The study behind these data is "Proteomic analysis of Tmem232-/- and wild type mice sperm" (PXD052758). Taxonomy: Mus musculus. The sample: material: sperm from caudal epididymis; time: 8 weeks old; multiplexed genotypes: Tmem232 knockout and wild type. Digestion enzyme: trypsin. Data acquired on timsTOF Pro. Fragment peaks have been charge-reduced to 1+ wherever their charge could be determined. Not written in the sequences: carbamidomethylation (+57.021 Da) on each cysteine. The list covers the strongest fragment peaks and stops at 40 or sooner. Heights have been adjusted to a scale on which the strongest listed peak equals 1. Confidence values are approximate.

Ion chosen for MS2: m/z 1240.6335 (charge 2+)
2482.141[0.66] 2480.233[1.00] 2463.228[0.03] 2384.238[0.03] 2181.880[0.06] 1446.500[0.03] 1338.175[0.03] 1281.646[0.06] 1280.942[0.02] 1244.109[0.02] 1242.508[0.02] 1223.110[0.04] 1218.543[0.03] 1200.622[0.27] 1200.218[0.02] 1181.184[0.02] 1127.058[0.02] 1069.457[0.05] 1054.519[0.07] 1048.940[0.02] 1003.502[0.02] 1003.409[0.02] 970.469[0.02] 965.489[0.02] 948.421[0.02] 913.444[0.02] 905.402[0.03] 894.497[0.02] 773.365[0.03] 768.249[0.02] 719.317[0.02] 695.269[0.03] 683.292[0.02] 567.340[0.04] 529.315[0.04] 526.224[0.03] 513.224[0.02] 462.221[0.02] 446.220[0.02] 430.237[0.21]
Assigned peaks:
- 430.237: y4
- 529.315: y5
- 1003.502: y9
- 1054.519: b9
- 1281.646: b11
Candidates, best first:
1) LFSSTYQNINIPVTQNMVPSAR (prob. 60%)
Observed mass: 2479.252 Da